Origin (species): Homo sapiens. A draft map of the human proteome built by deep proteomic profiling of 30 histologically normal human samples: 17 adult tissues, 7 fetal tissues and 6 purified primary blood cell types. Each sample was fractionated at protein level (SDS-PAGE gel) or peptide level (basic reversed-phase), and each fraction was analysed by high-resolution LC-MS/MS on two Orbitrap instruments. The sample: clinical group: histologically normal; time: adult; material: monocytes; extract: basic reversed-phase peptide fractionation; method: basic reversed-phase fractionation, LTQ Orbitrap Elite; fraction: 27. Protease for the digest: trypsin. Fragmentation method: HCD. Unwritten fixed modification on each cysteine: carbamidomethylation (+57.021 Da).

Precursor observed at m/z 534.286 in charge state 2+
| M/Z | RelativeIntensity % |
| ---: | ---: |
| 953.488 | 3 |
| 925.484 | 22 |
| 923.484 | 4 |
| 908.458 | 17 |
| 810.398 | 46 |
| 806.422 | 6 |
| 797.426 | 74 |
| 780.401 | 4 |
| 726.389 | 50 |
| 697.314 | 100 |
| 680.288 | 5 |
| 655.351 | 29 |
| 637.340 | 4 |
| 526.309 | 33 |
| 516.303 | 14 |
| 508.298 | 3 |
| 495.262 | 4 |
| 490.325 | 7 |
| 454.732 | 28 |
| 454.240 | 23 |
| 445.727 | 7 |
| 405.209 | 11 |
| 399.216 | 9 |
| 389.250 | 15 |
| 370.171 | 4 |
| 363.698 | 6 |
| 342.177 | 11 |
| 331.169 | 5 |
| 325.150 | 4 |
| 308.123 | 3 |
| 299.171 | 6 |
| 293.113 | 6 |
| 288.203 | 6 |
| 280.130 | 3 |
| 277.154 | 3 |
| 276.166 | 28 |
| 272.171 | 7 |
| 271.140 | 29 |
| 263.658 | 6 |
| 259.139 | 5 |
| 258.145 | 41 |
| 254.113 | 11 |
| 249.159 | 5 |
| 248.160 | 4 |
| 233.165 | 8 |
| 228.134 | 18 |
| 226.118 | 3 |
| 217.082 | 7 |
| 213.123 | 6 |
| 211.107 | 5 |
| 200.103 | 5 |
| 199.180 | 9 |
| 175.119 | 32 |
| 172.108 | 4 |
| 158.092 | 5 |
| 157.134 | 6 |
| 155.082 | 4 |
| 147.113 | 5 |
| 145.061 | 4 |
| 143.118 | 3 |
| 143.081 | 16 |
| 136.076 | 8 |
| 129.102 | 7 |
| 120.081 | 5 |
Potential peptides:
- [Carbamyl]-VQAAEHTLR (prob. 99%)
Monoisotopic mass: 1066.5520 Da
Explained intensity: 51%
Bonds covered: 8 of 8
Organism: Homo sapiens
Observed mass: 1066.557 Da
Stretches of unproven order: none
Matched peaks: 143.081 b1, 158.092 y1-NH3, 172.108 internal-QA-CO, 175.119 y1, 200.103 internal-QA, 254.113 b2-NH3, 263.658 y4++, 271.140 b2, 288.203 y2, 325.150 b3-NH3, 342.177 b3, 363.698 y6++, 389.250 y3, 399.216 y7++, 454.240 y8-H2O++, 454.732 y8-NH3++, 508.298 y4-H2O, 526.309 y4, 637.340 y5-H2O, 655.351 y5, 726.389 y6, 780.401 y7-NH3, 797.426 y7, 908.458 y8-NH3, 925.484 y8